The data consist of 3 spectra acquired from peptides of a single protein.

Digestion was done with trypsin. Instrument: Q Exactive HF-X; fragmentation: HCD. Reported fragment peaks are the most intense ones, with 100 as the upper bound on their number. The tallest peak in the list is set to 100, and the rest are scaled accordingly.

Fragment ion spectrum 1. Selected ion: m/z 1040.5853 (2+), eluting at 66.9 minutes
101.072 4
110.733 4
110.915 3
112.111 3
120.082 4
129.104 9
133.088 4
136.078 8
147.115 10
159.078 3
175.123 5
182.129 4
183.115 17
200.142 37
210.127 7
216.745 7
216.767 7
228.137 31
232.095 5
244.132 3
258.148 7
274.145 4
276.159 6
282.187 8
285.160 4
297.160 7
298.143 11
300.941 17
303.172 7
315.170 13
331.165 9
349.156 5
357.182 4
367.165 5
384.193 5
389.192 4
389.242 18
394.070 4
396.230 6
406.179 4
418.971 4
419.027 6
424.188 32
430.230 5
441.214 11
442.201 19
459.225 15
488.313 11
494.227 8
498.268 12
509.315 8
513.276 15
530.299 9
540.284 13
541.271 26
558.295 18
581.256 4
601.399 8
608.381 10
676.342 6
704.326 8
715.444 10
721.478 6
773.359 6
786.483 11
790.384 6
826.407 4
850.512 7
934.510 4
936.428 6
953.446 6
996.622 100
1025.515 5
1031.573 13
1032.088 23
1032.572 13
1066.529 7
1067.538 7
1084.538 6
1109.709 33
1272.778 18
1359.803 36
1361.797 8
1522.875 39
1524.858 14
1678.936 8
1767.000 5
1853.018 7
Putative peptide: QVSSGVYSYLPLANLVLEK (prob. 0.99)
Peak identities: 101.072 = a1 | 129.104 = y1-H2O | 136.078 = immonium Y | 147.115 = y1 | 200.142 = a2 | 210.127 = b2-H2O | 228.137 = b2 | 232.095 = internal SSG | 244.132 = internal SGV | 258.148 = y2-H2O | 274.145 = internal VSS | 276.159 = y2 | 282.187 = internal PLA | 297.160 = b3-H2O | 298.143 = b3-NH3 | 315.170 = b3 | 331.165 = internal VSSG | 384.193 = b4-H2O | 389.242 = y3 | 396.230 = internal PLAN | 441.214 = b5-H2O | 442.201 = b5-NH3 | 459.225 = b5 | 488.313 = y4 | 509.315 = internal PLANL | 530.299 = a6 | 540.284 = b6-H2O | 541.271 = b6-NH3 | 558.295 = b6 | 601.399 = y5 | 608.381 = internal PLANLV | 715.444 = y6 | 786.483 = y7 | 790.384 = b8-H2O | 953.446 = b9-H2O | 996.622 = y9 | 1031.573 = p-H2O²⁺ | 1066.529 = b10-H2O | 1067.538 = b10-H2O isotope | 1084.538 = b10 | 1109.709 = y10 | 1272.778 = y11 | 1359.803 = y12 | 1522.875 = y13 | 1853.018 = y17

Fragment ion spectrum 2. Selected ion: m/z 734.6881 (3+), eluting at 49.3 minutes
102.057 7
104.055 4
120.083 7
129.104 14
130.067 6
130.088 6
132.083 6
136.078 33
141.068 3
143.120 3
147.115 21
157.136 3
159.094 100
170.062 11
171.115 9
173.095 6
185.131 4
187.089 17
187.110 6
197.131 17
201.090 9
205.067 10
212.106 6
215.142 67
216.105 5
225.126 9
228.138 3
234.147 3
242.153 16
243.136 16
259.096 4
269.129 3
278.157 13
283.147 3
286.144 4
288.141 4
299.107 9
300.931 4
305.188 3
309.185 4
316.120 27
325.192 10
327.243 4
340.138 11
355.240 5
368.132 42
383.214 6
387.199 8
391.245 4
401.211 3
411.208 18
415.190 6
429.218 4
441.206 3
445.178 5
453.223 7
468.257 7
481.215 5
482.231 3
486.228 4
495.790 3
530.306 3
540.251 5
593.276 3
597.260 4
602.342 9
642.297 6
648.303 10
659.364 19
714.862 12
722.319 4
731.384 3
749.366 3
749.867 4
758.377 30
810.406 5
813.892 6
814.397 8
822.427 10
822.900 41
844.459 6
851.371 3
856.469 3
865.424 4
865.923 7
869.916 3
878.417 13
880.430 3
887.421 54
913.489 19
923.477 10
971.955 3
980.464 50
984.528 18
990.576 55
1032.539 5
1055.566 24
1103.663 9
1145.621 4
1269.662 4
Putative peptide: ELWEESGRYETYGPNLMK (prob. 0.99)
Peak identities: 102.057 = a1 | 104.055 = immonium M | 129.104 = y1-H2O | 130.088 = y1-NH3 | 136.078 = immonium Y | 147.115 = y1 | 159.094 = immonium W | 212.106 = internal PN | 215.142 = a2 | 225.126 = b2-H2O | 228.138 = internal NL | 243.136 = b2 | 259.096 = internal EE | 269.129 = internal GPN | 278.157 = y2 | 325.192 = internal PNL | 391.245 = y3 | 411.208 = b3-H2O | 429.218 = b3 | 445.178 = internal WEE | 540.251 = b4-H2O | 602.342 = y5 | 659.364 = y6 | 714.862 = y12²⁺ | 749.366 = y13-H2O²⁺ | 749.867 = y13-NH3²⁺ | 758.377 = y13²⁺ | 813.892 = y14-H2O²⁺ | 814.397 = y14-H2O²⁺ isotope | 822.427 = y7 | 822.900 = y14²⁺ | 878.417 = y15-H2O²⁺ | 887.421 = y15²⁺ | 923.477 = y8 | 971.955 = y16-NH3²⁺ | 980.464 = y16²⁺
Another precursor seems to contribute: AEDVAAGFQIYASK, charge 2, m/z 735.38; its peaks: 201.090 = b2 | 234.147 = y2 | 305.188 = y3 | 316.120 = b3 | 415.190 = b4 | 486.228 = b5 | 856.469 = y7 | 913.489 = y8 | 984.528 = y9 | 1055.566 = y10 | 1269.662 = y12

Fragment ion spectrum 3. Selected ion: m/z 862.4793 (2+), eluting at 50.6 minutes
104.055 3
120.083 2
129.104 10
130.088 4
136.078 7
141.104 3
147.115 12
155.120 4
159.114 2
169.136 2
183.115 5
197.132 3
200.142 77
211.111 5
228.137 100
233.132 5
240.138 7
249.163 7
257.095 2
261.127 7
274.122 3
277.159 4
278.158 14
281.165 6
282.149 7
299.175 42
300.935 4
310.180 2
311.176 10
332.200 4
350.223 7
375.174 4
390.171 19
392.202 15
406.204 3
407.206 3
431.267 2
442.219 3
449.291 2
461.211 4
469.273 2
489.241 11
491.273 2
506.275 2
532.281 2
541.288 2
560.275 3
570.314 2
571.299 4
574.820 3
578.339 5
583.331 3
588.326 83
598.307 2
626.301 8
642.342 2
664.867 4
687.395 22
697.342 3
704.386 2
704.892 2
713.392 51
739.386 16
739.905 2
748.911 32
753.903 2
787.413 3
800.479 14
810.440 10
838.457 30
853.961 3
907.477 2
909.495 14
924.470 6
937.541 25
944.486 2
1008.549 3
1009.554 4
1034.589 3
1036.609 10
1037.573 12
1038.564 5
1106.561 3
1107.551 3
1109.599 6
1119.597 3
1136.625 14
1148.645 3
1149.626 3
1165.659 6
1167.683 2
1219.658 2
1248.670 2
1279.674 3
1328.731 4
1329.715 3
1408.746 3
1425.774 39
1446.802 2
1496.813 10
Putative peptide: NIAPYEVHLVPVNMK (prob. 0.99)
Peak identities: 104.055 = immonium M | 129.104 = y1-H2O | 130.088 = y1-NH3 | 136.078 = immonium Y | 147.115 = y1 | 169.136 = internal VP-CO | 197.132 = internal VP | 200.142 = a2 | 211.111 = b2-NH3 | 228.137 = b2 | 261.127 = y2-NH3 | 278.158 = y2 | 281.165 = b3-H2O | 282.149 = b3-NH3 | 299.175 = b3 | 311.176 = internal PVN | 350.223 = internal VHL | 375.174 = y3-NH3 | 390.171 = internal PYE | 392.202 = y3 | 442.219 = internal PVNM | 449.291 = internal VHLV | 461.211 = internal APYE | 469.273 = y8²⁺ | 489.241 = internal PYEV | 491.273 = y4 | 541.288 = b5-H2O | 571.299 = y5-NH3 | 574.820 = y10-NH3²⁺ | 583.331 = y10²⁺ | 588.326 = y5 | 626.301 = internal PYEVH | 664.867 = y11²⁺ | 687.395 = y6 | 704.386 = y12-H2O²⁺ | 704.892 = y12-H2O²⁺ isotope | 713.392 = y12²⁺ | 739.386 = internal PYEVHL | 739.905 = y13-H2O²⁺ | 748.911 = y13²⁺ | 787.413 = b7 | 800.479 = y7 | 853.961 = p-NH3²⁺ | 924.470 = b8 | 937.541 = y8 | 1036.609 = y9 | 1119.597 = b10-NH3 | 1136.625 = b10 | 1165.659 = y10 | 1328.731 = y11 | 1408.746 = y12-NH3 | 1425.774 = y12 | 1446.802 = b13 | 1496.813 = y13

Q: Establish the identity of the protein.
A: Proline--tRNA ligase (proS, A0AAW8RAA0, Carnobacterium divergens).

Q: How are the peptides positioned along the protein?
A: QVSSGVYSYLPLANLVLEK (34-52), ELWEESGRYETYGPNLMK (78-95), NIAPYEVHLVPVNMK (467-481).

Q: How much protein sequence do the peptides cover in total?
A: 52 of 568 residues (9%).